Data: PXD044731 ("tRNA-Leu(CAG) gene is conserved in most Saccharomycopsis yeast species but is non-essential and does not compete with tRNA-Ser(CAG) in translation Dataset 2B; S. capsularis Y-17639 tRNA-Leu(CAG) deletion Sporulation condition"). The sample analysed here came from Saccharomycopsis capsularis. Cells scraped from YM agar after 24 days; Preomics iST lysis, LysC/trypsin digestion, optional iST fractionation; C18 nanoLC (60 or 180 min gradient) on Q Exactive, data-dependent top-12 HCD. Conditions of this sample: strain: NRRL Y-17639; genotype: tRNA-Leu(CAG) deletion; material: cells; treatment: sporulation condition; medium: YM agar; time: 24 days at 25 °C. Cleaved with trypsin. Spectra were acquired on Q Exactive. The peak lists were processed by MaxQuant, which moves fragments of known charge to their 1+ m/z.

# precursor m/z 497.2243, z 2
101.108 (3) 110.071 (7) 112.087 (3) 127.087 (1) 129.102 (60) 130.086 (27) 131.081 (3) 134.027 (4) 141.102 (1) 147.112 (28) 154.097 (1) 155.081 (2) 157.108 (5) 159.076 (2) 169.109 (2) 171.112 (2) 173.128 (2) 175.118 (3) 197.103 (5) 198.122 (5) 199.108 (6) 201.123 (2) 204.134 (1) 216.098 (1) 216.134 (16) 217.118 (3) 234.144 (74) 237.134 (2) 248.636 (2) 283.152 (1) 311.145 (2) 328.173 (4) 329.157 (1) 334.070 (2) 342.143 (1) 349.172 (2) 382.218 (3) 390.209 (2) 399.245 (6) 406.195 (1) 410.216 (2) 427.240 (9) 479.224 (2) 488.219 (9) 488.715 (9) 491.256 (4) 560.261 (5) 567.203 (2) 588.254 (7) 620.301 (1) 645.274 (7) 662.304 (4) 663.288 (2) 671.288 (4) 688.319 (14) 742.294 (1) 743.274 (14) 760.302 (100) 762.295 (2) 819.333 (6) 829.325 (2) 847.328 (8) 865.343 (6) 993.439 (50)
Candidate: RGN[+0.9840]VC[+57.0215]GDSK, probability 0.75
Precursor neutral mass: 992.434 Da
Identified fragments:
| m/z | ion |
|---|---|
| 147.11 | y(1)+ |
| 234.14 | y(2)+ |
| 349.17 | y(3)+ |
| 406.20 | y(4)+ |
| 329.16 | b(3)+ |
| 588.25 | b(5)+ |
| 645.27 | b(6)+ |
| 760.30 | b(7)+ |
| 847.33 | b(8)+ |
| 129.10 | y(1)-H2O+ |
| 130.09 | y(1)-NH3+ |
| 216.13 | y(2)-H2O+ |
| 217.12 | y(2)-NH3+ |
| 819.33 | y(8)-H2O+ |
| 197.10 | b(2)-NH3+ |
| 311.15 | b(3)-H2O+ |
| 410.22 | b(4)-H2O+ |
| 742.29 | b(7)-H2O+ |
| 743.27 | b(7)-NH3+ |
| 829.33 | b(8)-H2O+ |
| 560.26 | a(5)+ |
| 488.22 | precursor-H2O++ |
| 488.72 | precursor-NH3++ |
| 993.44 | precursor+ |
| 101.11 | imm K |
| 112.09 | imm R-NH3 |